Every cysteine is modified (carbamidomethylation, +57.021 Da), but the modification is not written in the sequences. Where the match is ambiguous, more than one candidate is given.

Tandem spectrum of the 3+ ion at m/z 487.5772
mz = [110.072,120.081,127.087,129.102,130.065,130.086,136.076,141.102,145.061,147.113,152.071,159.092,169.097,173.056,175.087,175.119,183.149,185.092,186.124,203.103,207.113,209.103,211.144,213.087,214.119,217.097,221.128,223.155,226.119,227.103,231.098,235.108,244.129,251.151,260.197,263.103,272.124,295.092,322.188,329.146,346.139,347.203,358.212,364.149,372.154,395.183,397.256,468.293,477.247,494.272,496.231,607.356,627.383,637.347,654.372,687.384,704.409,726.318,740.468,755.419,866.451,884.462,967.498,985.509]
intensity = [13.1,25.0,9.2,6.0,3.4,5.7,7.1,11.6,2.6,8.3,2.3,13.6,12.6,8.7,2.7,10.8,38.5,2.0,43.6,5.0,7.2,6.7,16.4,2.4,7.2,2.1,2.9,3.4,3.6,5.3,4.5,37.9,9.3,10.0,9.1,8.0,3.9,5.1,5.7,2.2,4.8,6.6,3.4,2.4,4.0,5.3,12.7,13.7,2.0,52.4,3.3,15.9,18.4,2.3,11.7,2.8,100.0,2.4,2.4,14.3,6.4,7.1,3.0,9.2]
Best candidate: NVDFTETWAHLK
Est. probability: 0.99
Modifications: none
Elemental formula: C67H97N17O20
Calculated monoisotopic mass: 1459.7096 Da
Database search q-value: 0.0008
Neutral mass: 1459.710 Da
Residues the ladder does not order: N1-V2
What each peak is: {"147.11": "y(1)", "260.20": "y(2)", "397.26": "y(3)", "468.29": "y(4)", "654.37": "y(5)", "755.42": "y(6)", "884.46": "y(7)", "985.51": "y(8)", "214.12": "b(2)", "329.15": "b(3)", "129.10": "y(1)-H2O", "130.09": "y(1)-NH3", "637.35": "y(5)-NH3", "866.45": "y(7)-H2O", "967.50": "y(8)-H2O", "186.12": "a(2)", "322.19": "internal AHL", "346.14": "internal DFT-H2O", "364.15": "internal DFT", "395.18": "internal WAH", "496.23": "internal TWAH", "110.07": "imm(H)", "120.08": "imm(F)", "159.09": "imm(W)"}

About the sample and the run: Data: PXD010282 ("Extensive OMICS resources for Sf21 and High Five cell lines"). Species listed for the study: Spodoptera frugiperda and Trichoplusia ni. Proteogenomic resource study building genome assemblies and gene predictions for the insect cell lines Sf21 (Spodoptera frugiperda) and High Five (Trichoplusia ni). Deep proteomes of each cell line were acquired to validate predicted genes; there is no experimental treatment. Recorded for this sample: strain: Sf21; material: cells; extract: tryptic peptides, high pH reversed-phase prefractionated; method: MaxQuant Andromeda peak list, HCD FTMS. Digestion enzyme: trypsin. These are deconvoluted peaks, so an ion of higher charge, the precursor included, can appear at its 1+ m/z.